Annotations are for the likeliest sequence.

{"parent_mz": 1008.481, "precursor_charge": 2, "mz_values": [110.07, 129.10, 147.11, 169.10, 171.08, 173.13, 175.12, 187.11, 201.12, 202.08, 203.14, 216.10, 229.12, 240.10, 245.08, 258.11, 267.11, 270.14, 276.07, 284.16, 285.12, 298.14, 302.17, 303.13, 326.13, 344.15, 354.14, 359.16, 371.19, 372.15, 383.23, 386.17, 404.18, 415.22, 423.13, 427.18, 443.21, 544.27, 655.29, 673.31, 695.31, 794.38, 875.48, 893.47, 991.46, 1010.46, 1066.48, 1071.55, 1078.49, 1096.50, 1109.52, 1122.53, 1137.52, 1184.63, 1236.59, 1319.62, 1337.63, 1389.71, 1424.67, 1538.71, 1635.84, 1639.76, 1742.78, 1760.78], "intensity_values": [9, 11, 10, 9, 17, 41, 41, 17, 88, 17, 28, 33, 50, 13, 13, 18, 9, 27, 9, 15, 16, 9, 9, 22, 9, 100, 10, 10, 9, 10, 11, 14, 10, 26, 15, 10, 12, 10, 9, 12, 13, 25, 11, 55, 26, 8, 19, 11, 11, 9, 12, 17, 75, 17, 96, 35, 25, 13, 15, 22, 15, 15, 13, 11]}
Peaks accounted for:
imm. H 110.07
a2 201.12
SN internal 202.08
y2 203.14
NT internal 216.10
b2 229.12
EQ-H2O internal 240.10
ED internal 245.08
EQ internal 258.11
TSN-H2O internal 285.12
TSN internal 303.13
b3-H2O 326.13
b3 344.15
TEQ internal 359.16
TSNT internal 404.18
a4 415.22
b4 443.21
b5 544.27
b6-H2O 655.29
b6 673.31
b10 1066.48
a11 1109.52
b11 1137.52
b12 1236.59
b13-H2O 1319.62
b13 1337.63
b14 1424.67
b15 1538.71
b16 1639.76
Call: VEDVTEQAHGAVTSNTSSLA [0.99]
Modified residues: none; Formula: C82H134N24O35; Calculated mass: 2014.9443 Da; Bond coverage: 13 of 19; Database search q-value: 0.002; Residues the ladder does not order: V1-E2, Q7-G10, L19-A20

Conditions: Species listed for the study: Spodoptera frugiperda and Trichoplusia ni. The sample: strain: Sf21; material: cells; extract: tryptic peptides, high pH reversed-phase prefractionated; method: MaxQuant Andromeda peak list, HCD FTMS. Protease: trypsin. Peaks come from MaxQuant's processed lists, in which most multiply charged fragments are given as 1+.